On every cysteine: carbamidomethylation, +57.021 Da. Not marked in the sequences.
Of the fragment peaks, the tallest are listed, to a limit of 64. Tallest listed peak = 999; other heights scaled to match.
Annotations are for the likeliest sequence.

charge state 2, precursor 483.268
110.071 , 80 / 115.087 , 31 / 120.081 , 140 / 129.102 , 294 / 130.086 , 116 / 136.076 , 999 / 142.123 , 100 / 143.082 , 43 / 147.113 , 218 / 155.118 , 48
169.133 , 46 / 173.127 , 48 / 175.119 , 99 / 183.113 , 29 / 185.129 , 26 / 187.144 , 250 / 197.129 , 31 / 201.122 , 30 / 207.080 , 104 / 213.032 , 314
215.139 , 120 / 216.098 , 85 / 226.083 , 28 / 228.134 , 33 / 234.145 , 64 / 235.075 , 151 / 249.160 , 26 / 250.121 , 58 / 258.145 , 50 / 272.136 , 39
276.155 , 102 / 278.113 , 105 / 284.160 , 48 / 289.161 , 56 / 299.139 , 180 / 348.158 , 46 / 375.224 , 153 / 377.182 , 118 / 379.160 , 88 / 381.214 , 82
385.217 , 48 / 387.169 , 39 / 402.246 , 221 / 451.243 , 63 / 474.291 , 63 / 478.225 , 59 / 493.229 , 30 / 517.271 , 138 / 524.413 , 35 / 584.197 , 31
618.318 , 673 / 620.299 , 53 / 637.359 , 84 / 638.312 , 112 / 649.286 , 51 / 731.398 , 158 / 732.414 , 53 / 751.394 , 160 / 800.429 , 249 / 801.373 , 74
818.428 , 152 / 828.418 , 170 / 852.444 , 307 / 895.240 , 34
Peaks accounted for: 147.113 = y1 +K, 276.155 = y2 +E, 375.224 = y3 +V, 474.291 = y4 +V, 637.359 = y5 +Y, 751.394 = y6 +N, 852.444 = y7 +T, 215.139 = b2 +IT, 129.102 = y1-H2O, 130.086 = y1-NH3, 258.145 = y2-H2O, 197.129 = b2-H2O, 187.144 = a2, 377.182 = internal NYV, 379.160 = internal TNY, 136.076 = immonium Y
Call: ITNYVVEK, probability 0.99
Chemical formula: C44H72N10O14 | Monoisotopic mass: 964.5229 Da | Cleavages seen: 7 of 7 | Stretches of unproven order: none

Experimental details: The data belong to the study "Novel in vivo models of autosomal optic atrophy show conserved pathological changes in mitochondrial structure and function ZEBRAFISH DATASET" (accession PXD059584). The analysed material came from Danio rerio. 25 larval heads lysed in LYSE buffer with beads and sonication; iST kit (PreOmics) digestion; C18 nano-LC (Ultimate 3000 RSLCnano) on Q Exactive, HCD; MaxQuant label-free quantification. Digestion: trypsin. Data acquired on Q Exactive. Peaks come from MaxQuant's processed lists, in which most multiply charged fragments are given as 1+.